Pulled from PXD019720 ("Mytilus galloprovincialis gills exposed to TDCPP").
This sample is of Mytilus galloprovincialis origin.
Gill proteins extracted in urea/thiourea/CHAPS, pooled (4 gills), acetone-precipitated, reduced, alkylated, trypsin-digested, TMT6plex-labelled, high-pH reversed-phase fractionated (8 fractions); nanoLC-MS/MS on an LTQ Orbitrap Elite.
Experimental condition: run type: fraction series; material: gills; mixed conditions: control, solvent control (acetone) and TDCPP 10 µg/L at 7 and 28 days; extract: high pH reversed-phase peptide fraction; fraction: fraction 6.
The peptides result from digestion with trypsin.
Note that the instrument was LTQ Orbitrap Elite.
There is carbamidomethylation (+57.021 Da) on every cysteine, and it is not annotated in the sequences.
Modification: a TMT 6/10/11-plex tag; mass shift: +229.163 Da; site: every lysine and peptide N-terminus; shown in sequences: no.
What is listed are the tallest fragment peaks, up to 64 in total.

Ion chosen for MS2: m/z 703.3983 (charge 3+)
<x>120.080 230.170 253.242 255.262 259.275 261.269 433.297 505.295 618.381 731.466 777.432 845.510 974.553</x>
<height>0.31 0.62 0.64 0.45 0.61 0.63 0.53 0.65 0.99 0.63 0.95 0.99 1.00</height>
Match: FQIINEPFISEQGK
Probability correct: 0.99
PTMs: only the fixed ones
Precursor mass error: +0.5 ppm
Bonds covered: 7 of 13
Source protein: Chromodomain-helicase-DNA-binding protein 4 (MGAL_10B093480, A0A8B6G4I7)
Protein positions: 1314-1327
Species: Mytilus galloprovincialis
Order taken from the database: F1-Q2, P7-I9, S10-Q12, G13-K14
Matched peaks: immonium F = 120.080 | whole tag = 230.170 | y2 = 433.297 | b2 = 505.295 | b3 = 618.381 | b4 = 731.466 | y5 = 777.432 | b5 = 845.510 | b6 = 974.553